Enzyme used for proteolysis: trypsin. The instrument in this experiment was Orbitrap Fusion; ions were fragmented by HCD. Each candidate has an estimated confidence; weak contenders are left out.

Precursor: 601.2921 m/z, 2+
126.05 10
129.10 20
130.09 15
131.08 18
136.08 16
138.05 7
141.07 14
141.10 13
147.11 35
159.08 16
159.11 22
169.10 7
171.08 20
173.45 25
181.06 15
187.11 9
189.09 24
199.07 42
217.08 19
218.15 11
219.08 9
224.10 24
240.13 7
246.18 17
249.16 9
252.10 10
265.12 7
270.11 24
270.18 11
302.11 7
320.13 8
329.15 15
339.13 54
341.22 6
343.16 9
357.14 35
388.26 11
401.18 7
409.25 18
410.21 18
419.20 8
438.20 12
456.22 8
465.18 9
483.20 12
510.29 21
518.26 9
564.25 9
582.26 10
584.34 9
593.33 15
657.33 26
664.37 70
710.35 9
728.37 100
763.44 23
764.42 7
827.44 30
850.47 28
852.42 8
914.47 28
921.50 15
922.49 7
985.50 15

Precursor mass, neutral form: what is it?
First m/z − 1.00728, then × 2: 1200.570 Da.

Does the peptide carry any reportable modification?
Yes, the peptide carries oxidation on M7.

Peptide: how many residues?
11 residues long.

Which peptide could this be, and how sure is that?
ESASVAM(ox)TYVK
How sure: very high, 99%
Next best: -

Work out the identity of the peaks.
129.10 [y1-H2O]; 130.09 [y1-NH3]; 131.08 [internal SA-CO]; 136.08 [imm(Y)]; 141.07 [internal SA-H2O]; 147.11 [y1]; 159.08 [internal SA]; 159.11 [internal SV-CO]; 169.10 [internal SV-H2O]; 187.11 [internal SV]; 189.09 [a2]; 199.07 [b2-H2O]; 217.08 [b2]; 219.08 [internal AM(ox)]; 246.18 [y2]; 265.12 [internal TY]; 270.11 [b3-H2O]; 320.13 [internal AM(ox)T]; 357.14 [b4-H2O]; 409.25 [y3]; 419.20 [internal VAM(ox)T]; 456.22 [b5-H2O]; 510.29 [y4]; 593.33 [y5-CH4SO]; 657.33 [y5]; 664.37 [y6-CH4SO]; 710.35 [y6-H2O]; 728.37 [y6]; 763.44 [y7-CH4SO]; 827.44 [y7]; 850.47 [y8-CH4SO]; 914.47 [y8]; 921.50 [y9-CH4SO]; 985.50 [y9]

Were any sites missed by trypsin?
None were missed.

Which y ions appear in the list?
y1, y2, y3, y4, y5, y6, y7, y8 and y9.

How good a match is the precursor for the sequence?
Expected m/z 601.2921; deviation 0.0 ppm.